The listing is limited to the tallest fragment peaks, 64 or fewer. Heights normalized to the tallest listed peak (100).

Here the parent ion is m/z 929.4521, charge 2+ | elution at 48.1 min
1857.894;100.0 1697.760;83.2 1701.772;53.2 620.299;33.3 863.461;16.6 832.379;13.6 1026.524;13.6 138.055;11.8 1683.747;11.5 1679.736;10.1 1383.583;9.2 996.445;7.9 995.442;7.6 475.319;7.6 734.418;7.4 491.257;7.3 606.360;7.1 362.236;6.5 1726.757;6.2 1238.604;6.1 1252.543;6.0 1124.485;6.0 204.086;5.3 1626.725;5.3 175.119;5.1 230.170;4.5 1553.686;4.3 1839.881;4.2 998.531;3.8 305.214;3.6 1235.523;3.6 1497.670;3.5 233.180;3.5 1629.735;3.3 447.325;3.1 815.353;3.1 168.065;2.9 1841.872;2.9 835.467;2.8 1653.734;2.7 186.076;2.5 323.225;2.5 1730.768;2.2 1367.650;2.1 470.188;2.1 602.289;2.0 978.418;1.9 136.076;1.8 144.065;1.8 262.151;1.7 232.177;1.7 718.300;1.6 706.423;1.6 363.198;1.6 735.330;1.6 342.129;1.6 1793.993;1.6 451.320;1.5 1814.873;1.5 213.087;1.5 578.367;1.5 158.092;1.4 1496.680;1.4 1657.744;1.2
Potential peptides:
1. [TMTpro]-GLMQEYPDEQTSR - secure, 99%
Mods: a TMTpro tag on the N-terminus; Calculated monoisotopic mass: 1856.8899 Da; Matched intensity: 56%; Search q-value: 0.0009; Protein: Ras/Rap GTPase-activating protein SynGAP (Syngap1, Q9QUH6); Specificity: one end was not made by the enzyme; Order taken from the database: none
What each peak is:
  175.119 y1 +R
  262.151 y2 +S
  363.198 y3 +T
  491.257 y4 +Q
  620.299 y5 +E
  735.330 y6 +D
  832.379 y7 +P
  995.442 y8 +Y
  1124.485 y9 +E
  1252.543 y10 +Q
  1383.583 y11 +M
  1496.680 y12 +L
  362.236 b1 +[TMTpro]-G
  475.319 b2 +L
  606.360 b3 +M
  734.418 b4 +Q
  863.461 b5 +E
  1026.524 b6 +Y
  1238.604 b8 +PD
  1367.650 b9 +E
  158.092 y1-NH3
  602.289 y5-H2O
  718.300 y6-NH3
  815.353 y7-NH3
  978.418 y8-NH3
  1235.523 y10-NH3
  447.325 a2
  578.367 a3
  706.423 a4
  835.467 a5
  998.531 a6
  1857.894 parent
  342.129 internal PDE
  470.188 internal PDEQ
  136.076 Imm-Y
  305.214 whole tag
  996.445 y8 M+1

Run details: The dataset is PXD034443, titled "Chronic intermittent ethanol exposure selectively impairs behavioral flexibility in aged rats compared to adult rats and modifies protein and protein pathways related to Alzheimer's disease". The sample is from Rattus norvegicus. The sample: material: hippocampus; time: aged (70 weeks old at start); tmt mix: ethanol gavage and water gavage rats; fraction: 16. Proteolytic enzyme: trypsin. The mass spectrometer was Q Exactive HF.